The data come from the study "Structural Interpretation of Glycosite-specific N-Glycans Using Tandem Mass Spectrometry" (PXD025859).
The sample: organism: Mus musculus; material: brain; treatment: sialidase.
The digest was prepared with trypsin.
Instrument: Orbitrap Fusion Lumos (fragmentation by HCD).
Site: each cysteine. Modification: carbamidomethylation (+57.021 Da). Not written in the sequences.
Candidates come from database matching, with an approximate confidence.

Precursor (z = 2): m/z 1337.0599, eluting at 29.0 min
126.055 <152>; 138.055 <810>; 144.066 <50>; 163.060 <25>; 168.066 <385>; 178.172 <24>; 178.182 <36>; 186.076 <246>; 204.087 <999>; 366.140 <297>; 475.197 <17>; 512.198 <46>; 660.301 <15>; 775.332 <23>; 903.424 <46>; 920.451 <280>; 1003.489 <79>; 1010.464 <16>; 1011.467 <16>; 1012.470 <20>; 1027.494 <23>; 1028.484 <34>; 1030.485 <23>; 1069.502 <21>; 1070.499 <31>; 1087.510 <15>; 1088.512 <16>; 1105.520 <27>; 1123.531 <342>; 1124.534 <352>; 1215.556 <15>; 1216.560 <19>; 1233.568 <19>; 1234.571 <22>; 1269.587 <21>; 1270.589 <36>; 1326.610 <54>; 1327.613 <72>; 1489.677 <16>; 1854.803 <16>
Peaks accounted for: none
Assignment: no confident match
Precursor neutral mass: 2672.105 Da